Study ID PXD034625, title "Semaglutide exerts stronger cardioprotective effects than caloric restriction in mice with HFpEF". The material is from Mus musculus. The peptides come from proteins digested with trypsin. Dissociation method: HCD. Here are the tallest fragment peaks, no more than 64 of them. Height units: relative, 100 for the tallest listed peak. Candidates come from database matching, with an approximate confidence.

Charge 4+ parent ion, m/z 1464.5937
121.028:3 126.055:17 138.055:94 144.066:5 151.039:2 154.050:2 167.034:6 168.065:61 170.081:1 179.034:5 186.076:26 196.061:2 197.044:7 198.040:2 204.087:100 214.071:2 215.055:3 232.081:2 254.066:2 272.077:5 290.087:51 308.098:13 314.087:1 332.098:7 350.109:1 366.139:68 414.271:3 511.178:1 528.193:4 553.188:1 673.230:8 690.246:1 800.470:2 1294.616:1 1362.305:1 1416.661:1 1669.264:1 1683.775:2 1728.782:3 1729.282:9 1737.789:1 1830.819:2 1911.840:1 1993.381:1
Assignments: none
Best candidate: unidentified